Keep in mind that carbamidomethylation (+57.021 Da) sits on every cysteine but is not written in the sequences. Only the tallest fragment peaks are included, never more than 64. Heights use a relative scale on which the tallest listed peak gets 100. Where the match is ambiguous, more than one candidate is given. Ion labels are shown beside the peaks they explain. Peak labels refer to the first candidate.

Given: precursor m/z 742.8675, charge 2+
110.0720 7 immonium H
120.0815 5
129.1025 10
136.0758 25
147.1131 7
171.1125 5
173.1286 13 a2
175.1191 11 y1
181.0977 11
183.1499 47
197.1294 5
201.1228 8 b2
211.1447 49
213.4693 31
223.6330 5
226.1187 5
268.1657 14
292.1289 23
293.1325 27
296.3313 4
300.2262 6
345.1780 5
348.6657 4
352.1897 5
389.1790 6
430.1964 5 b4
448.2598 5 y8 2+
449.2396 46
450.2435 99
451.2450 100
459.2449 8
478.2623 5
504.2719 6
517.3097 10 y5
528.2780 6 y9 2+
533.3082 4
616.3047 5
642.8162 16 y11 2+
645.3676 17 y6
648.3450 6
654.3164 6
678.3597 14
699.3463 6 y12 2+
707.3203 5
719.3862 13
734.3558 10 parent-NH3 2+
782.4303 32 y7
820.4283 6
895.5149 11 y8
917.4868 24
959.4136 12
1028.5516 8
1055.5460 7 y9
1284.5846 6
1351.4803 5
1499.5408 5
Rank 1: SLNDCIHQSLAAR (confident)
Mods: only the fixed ones
Formula: C60H101N21O21S
Monoisotopic mass: 1483.7202 Da
Precursor mass error: +0.2 ppm
Intensity explained: 19%
Backbone bonds with an ion: 8 of 12
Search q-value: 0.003
From protein: calpain-2 (capn2a, Q5BLH5)
Observed mass: 1483.720 Da

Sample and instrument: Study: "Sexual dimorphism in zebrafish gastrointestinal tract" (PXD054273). The origin of the sample is Danio rerio. Sample details: material: gastrointestinal tract. Peptides were generated by digestion with trypsin. The fragmentation method was HCD, and the measurements were made on Q Exactive HF.